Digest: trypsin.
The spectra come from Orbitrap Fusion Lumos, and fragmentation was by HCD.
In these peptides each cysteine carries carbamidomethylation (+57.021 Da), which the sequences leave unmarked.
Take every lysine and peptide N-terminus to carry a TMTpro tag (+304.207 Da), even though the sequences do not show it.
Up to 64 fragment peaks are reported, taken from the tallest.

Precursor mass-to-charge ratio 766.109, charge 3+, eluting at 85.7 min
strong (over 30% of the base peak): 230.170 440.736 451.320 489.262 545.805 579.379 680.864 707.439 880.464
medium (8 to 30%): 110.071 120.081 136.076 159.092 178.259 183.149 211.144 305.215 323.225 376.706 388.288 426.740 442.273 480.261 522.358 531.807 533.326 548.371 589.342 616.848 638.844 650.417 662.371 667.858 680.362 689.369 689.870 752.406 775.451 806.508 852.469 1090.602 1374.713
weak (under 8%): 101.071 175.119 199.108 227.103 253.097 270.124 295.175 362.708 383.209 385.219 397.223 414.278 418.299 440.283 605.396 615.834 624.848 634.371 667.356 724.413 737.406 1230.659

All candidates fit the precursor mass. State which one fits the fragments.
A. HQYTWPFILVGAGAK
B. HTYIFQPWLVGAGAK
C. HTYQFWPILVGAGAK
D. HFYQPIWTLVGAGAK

D.

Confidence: confident, 99%
Annotated peaks: 101.071 is immonium Q; 110.071 is immonium H; 120.081 is immonium F; 136.076 is immonium Y; 159.092 is immonium W; 183.149 is int PI-CO; 211.144 is int PI; 295.175 is b2++; 305.215 is tag ion; 376.706 is b3++; 397.223 is int PIW; 414.278 is a1+; 440.736 is b4++; 442.273 is b1+; 451.320 is y1+; 480.261 is b5-H2O++; 489.262 is b5++; 522.358 is y2+; 545.805 is b6++; 579.379 is y3+; 589.342 is b2+; 638.844 is b7++; 650.417 is y4+; 680.362 is b8-H2O++; 680.864 is b8-H2O++ isotope; 689.369 is b8++; 689.870 is b8++ isotope; 707.439 is y5+; 724.413 is a3+; 752.406 is b3+; 806.508 is y6+; 852.469 is a4+; 880.464 is b4+; 1090.602 is b6+